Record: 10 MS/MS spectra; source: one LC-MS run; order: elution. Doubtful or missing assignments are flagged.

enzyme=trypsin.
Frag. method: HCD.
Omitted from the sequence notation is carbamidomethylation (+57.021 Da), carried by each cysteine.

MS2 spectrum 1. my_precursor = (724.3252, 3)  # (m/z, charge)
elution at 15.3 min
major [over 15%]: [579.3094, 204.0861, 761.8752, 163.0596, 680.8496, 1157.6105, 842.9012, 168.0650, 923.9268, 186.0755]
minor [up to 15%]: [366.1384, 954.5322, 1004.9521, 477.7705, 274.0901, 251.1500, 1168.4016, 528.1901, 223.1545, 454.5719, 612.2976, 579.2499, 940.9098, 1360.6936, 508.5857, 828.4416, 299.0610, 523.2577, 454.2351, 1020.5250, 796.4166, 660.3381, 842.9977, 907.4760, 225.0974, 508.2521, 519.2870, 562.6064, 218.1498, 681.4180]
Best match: HLN[+1216.4229]GTITAK [0.90]
PTMs: an N-glycan of composition HexNAc2Hex5 on N3
Theoretical neutral mass: 2169.9523 Da
Assignments: 168.0650 HexNAc-2H2O | 186.0755 HexNAc-H2O | 204.0861 HexNAc | 218.1498 y(2) | 223.1545 a(2) | 251.1500 b(2) | 366.1384 HexHexNAc | 454.2351 Y2^3+ | 454.5719 Y2^3+ isotope | 477.7705 Y0^2+ | 508.2521 Y3^3+ | 508.5857 Y3^3+ isotope | 523.2577 b(5) | 528.1901 Hex2HexNAc | 579.3094 Y1^2+ | 680.8496 Y2^2+ | 761.8752 Y3^2+ | 842.9012 Y4^2+ | 923.9268 Y5^2+ | 954.5322 Y0 | 1157.6105 Y1 | 1360.6936 Y2

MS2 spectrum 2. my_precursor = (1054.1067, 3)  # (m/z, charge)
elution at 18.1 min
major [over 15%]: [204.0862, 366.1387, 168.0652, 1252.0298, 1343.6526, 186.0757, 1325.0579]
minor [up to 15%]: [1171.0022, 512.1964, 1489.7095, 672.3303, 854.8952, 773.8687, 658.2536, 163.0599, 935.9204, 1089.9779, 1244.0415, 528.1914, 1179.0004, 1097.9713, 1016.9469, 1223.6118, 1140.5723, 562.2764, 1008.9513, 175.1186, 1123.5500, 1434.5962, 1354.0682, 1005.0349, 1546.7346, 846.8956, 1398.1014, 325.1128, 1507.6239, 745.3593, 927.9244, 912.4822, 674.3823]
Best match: NNHTASILDR, glycosylated (about 2020 Da of glycan, composition uncertain) [0.90]
Assignments: 168.0652 HexNAc-2H2O | 175.1186 y(1) | 186.0757 HexNAc-H2O | 204.0862 HexNAc | 366.1387 HexHexNAc | 512.1964 HexHexNAcFuc | 528.1914 Hex2HexNAc | 672.3303 Y1^2+ | 674.3823 y(6) | 745.3593 Y1+Fuc^2+ | 773.8687 Y2^2+ | 846.8956 Y2+Fuc^2+ | 854.8952 Y3^2+ | 912.4822 y(8) | 935.9204 Y4^2+ | 1016.9469 Y5^2+ | 1140.5723 Y0 | 1343.6526 Y1 | 1489.7095 Y1+Fuc | 1546.7346 Y2

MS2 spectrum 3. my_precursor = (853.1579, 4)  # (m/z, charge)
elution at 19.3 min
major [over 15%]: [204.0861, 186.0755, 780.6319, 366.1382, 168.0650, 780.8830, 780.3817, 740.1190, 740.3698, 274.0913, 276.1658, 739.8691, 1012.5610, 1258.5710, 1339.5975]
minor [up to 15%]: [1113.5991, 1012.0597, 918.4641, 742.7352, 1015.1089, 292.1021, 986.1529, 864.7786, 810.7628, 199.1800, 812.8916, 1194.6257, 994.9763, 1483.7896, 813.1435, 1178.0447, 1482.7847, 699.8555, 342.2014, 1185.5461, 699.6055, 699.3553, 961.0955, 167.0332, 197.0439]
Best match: no peptide assigned

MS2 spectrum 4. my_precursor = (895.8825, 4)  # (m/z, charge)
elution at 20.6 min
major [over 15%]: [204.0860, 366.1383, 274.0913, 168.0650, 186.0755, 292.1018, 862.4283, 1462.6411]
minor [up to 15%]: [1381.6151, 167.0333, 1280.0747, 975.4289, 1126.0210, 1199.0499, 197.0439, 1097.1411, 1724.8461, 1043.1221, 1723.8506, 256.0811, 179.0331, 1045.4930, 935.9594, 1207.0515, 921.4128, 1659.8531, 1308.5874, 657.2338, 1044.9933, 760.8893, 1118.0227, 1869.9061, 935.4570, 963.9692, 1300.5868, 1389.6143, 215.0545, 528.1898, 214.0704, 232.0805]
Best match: no reliable match

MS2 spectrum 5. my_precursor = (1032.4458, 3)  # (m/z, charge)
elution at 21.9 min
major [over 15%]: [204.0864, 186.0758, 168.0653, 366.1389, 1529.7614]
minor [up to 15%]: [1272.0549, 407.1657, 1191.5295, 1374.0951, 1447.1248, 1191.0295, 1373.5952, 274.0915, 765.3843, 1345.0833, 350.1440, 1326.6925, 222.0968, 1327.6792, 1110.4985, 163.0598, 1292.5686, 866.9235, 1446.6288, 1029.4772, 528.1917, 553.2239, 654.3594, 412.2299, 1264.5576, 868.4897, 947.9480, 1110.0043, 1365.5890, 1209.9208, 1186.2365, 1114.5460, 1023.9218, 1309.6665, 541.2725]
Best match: CANITIIEHQK carrying about 1769 Da of N-glycan of unsettled composition [0.90]
Assignments: 168.0653 HexNAc-2H2O | 186.0758 HexNAc-H2O | 204.0864 HexNAc | 366.1389 HexHexNAc | 412.2299 y(3) | 528.1917 Hex2HexNAc | 541.2725 y(4) | 654.3594 y(5) | 765.3843 Y1^2+ | 866.9235 Y2^2+ | 868.4897 y(7) | 947.9480 Y3^2+ | 1110.0043 Y5^2+ | 1110.4985 Y5^2+ isotope | 1326.6925 Y0 | 1529.7614 Y1

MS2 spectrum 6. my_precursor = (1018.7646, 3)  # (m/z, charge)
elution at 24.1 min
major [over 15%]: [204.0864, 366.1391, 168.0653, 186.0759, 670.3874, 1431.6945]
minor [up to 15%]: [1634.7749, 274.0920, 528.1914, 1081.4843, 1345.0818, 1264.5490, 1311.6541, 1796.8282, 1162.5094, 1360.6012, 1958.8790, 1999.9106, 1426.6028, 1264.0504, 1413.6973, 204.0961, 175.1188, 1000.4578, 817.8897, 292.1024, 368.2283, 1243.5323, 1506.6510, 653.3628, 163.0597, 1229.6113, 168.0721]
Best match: ENISDPTSPLR carrying about 1826 Da of N-glycan of unsettled composition [0.90]
Assignments: 168.0653 HexNAc-2H2O | 175.1188 y(1) | 186.0759 HexNAc-H2O | 204.0864 HexNAc | 366.1391 HexHexNAc | 368.2283 y(3)-NH3 | 528.1914 Hex2HexNAc | 653.3628 y(6)-NH3 | 670.3874 y(6) | 817.8897 Y2^2+ | 1431.6945 Y1 | 1634.7749 Y2 | 1796.8282 Y3 | 1958.8790 Y4

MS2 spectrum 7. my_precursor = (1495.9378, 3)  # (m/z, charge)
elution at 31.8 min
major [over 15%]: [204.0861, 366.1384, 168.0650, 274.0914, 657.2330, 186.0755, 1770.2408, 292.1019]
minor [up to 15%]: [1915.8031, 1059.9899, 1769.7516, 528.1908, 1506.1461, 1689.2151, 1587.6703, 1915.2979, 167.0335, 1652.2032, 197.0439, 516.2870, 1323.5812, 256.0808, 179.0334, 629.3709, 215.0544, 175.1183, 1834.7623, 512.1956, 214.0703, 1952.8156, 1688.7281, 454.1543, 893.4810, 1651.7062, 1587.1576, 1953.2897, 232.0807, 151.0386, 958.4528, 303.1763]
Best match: QDQCIYNTTYLNVQR, glycosylated (about 2570 Da of glycan, composition uncertain) [0.90]
Assignments: 168.0650 HexNAc-2H2O | 175.1183 y(1) | 186.0755 HexNAc-H2O | 204.0861 HexNAc | 274.0914 NeuAc-H2O | 292.1019 NeuAc | 303.1763 y(2) | 366.1384 HexHexNAc | 516.2870 y(4) | 528.1908 Hex2HexNAc | 629.3709 y(5) | 657.2330 HexHexNAcNeuAc | 893.4810 y(7) | 958.4528 Y0^2+ | 1059.9899 Y1^2+ | 1323.5812 Y4^2+

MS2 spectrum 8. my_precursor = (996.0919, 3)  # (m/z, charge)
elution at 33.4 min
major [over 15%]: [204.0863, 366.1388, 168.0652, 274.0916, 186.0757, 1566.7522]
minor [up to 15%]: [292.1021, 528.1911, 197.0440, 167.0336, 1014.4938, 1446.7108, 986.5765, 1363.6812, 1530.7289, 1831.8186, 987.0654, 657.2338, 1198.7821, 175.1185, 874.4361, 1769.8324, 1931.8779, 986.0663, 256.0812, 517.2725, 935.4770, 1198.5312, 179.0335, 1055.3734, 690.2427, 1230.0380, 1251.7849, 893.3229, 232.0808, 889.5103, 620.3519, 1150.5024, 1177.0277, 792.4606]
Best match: NNTVWEFANIR with an N-glycan of about 1623 Da, composition not settled [0.90]
Assignments: 168.0652 HexNAc-2H2O | 175.1185 y(1) | 186.0757 HexNAc-H2O | 204.0863 HexNAc | 366.1388 HexHexNAc | 528.1911 Hex2HexNAc | 620.3519 y(5) | 935.4770 y(7) | 1363.6812 Y0 | 1566.7522 Y1 | 1769.8324 Y2 | 1931.8779 Y3

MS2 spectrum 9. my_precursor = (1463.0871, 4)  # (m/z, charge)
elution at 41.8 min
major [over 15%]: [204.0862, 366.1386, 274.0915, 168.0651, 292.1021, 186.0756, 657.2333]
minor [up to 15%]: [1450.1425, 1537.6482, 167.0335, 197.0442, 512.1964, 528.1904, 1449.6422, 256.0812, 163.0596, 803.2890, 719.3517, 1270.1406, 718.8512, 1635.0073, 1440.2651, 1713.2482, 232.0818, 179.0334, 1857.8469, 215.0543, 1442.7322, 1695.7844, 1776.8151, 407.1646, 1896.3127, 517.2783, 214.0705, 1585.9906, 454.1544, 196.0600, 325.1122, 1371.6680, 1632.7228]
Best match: not identified

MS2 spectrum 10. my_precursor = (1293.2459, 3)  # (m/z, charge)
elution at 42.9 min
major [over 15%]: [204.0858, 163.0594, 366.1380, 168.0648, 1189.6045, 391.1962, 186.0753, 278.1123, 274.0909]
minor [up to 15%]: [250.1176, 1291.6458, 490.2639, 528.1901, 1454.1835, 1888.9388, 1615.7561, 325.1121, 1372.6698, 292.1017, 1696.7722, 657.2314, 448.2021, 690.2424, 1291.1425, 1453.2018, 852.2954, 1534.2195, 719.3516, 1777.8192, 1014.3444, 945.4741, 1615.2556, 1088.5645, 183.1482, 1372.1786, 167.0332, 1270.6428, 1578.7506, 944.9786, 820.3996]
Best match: NYIVPILWLNETGTIGDEK plus an N-glycan near 1703 Da; its composition is open [0.90]
Assignments: 168.0648 HexNAc-2H2O | 186.0753 HexNAc-H2O | 204.0858 HexNAc | 250.1176 a(2) | 278.1123 b(2) | 366.1380 HexHexNAc | 391.1962 b(3) | 448.2021 y(4) | 490.2639 b(4) | 528.1901 Hex2HexNAc | 719.3516 y(7) | 820.3996 y(8) | 1189.6045 Y1^2+ | 1291.1425 Y2^2+ | 1291.6458 Y2^2+ isotope | 1372.1786 Y3^2+ | 1372.6698 Y3^2+ isotope | 1453.2018 Y4^2+ | 1534.2195 Y5^2+